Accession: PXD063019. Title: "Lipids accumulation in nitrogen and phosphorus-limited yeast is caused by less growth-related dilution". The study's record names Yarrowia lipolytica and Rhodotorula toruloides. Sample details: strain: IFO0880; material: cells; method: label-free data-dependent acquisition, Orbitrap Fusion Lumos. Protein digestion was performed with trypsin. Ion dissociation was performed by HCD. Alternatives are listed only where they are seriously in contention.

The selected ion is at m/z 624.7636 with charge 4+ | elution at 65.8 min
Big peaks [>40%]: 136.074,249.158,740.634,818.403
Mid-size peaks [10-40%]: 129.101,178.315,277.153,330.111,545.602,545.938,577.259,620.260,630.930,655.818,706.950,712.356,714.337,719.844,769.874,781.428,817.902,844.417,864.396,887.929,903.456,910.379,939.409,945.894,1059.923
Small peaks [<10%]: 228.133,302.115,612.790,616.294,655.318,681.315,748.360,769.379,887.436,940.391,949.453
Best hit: YLTC[+125.0477]ADC[+125.0477]DHGPLGWHDTEGR
Assignment confidence: 0.90
Modified residues: N-ethylmaleimide on C4 and N-ethylmaleimide on C7
Elemental formula: C107H150N30O36S2
Monoisotopic mass: 2495.0270 Da
Intensity explained: 53%
Bond coverage: 7 of 19
Stretches of unproven order: Y1-L2, D6-D8, G10-H15, D16-R20
Peak identities: y18³⁺ = 740.634, imm(Y) = 136.074, a2 = 249.158, y17³⁺ = 706.950, y16²⁺ = 945.894, prec-H2O⁴⁺ = 620.260, y17²⁺ = 1059.923, b2 = 277.153, y16³⁺ = 630.930, y8-H2O = 939.409, y15²⁺ = 910.379, y5 = 577.259, TC[+125.0477] internal = 330.111, y11²⁺ = 612.790, TC[+125.0477]-CO internal = 302.115, y8-NH3 = 940.391, y12²⁺ = 681.315